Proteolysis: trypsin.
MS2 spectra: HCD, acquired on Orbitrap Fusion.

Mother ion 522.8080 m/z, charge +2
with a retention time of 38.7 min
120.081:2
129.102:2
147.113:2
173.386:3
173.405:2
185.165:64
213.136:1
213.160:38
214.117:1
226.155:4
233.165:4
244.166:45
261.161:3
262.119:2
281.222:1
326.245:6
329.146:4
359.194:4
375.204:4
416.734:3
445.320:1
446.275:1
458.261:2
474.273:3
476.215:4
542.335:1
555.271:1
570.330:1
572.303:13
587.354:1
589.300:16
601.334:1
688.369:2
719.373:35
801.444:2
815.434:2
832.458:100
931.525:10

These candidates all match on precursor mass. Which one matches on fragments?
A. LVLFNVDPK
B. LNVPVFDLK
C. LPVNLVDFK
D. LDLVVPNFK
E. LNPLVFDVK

Best fit: A
A count of matched b and y ions gives 13 for A, 2 for B, 2 for C, 2 for D and 2 for E.

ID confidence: 99%
Identified fragments:
  120.08 imm. F
  129.10 y1-H2O
  147.11 y1
  185.17 a2
  213.16 b2
  214.12 internal NV
  226.16 y2-H2O
  233.17 internal LF-CO
  244.17 y2
  261.16 internal LF
  262.12 internal FN
  326.25 b3
  329.15 internal NVD
  359.19 y3
  375.20 internal LFN
  416.73 y7^2
  458.26 y4
  474.27 internal VLFN
  476.22 internal FNVD
  570.33 b5-NH3
  572.30 y5
  587.35 b5
  719.37 y6
  801.44 b7
  815.43 y7-NH3
  832.46 y7
  931.53 y8